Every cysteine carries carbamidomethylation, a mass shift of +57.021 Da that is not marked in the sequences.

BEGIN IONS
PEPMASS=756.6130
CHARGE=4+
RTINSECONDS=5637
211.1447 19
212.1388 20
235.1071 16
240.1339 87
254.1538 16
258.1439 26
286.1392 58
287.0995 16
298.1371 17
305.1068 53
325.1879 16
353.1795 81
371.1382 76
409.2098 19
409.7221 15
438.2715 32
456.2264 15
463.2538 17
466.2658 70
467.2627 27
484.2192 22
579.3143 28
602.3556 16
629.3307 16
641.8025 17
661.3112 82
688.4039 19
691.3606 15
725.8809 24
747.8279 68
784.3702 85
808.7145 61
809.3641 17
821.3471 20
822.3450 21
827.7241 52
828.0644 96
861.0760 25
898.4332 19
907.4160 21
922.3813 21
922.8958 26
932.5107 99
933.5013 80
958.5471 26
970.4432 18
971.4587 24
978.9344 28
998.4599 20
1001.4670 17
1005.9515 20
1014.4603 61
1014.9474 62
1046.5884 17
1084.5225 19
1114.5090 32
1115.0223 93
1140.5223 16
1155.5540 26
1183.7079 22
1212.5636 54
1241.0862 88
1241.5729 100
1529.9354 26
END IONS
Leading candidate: DAVGTVGPVSIAIYADPFQLYNDGIFDK with a calcium ion in place of two protons (+37.947 Da) (unlocalised) [40%]; else another sequence or form [60%]
Observed mass: 3022.423 Da
Identified fragments: y3 = 409.2098 | y5 = 579.3143 | y8 = 971.4587 | y9 = 1084.5225 | y15 2+ = 922.3813 | y16 2+ = 978.9344 | y17 2+ = 1014.4603 | y19 2+ = 1114.5090 | y21 2+ = 1212.5636 | y22 2+ = 1241.0862 | b3 = 286.1392 | y16-NH3 2+ = 970.4432 | y17-NH3 2+ = 1005.9515 | y20-NH3 2+ = 1155.5540 | a3 = 258.1439 | internal-NDG = 287.0995

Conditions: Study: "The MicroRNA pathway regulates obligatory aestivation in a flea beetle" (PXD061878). Origin (species): Psylliodes chrysocephalus. Conditions of this sample: material: whole body, adult females (pool of 4). For digestion, trypsin was used. Recorded with HCD fragmentation (instrument: Q Exactive).